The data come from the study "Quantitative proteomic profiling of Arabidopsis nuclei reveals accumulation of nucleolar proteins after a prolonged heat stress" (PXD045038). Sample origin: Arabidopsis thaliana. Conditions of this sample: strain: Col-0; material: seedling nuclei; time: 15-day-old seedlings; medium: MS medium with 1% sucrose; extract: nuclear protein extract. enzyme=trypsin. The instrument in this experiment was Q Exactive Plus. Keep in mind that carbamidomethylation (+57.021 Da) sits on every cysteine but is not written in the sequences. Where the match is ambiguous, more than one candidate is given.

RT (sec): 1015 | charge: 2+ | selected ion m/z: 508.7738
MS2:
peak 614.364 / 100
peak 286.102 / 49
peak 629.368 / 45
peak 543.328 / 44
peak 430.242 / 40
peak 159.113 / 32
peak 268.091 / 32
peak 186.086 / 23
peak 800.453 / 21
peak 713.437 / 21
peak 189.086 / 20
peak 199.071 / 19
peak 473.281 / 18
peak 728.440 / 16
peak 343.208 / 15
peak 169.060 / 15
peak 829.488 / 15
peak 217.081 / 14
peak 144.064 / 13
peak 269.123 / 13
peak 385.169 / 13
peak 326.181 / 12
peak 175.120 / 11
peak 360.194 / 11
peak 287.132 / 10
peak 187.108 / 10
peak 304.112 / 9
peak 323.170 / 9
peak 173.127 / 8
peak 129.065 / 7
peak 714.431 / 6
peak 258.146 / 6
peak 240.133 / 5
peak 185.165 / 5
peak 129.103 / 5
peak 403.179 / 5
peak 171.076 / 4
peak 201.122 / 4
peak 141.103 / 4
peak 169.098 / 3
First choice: DTSVALSPAR, 0.99
Modifications: none
Molecular formula: C42H73N13O16
Error: +3.2 ppm
Share of listed intensity explained: 65%
Backbone bonds with an ion: 7 of 9
Measured neutral mass: 1015.533 Da
What each peak is: 141.103 (int PA-28), 159.113 (int SV-28), 169.098 (int PA), 173.127 (int LS-28), 175.120 (y1), 187.108 (int SV), 189.086 (a2), 199.071 (b2-18), 201.122 (int LS), 217.081 (b2), 240.133 (int SVA-18), 258.146 (int SVA), 286.102 (b3-18), 304.112 (b3), 326.181 (y3-17), 343.208 (y3), 385.169 (b4-18), 403.179 (b4), 430.242 (y4), 543.328 (y5), 614.364 (y6), 713.437 (y7), 800.453 (y8)
Probable second peptide in the scan: GQTVGVIGAGR (2+), giving 186.086 (b2), 287.132 (b3), 473.281 (y5), 728.440 (y8), 829.488 (y9)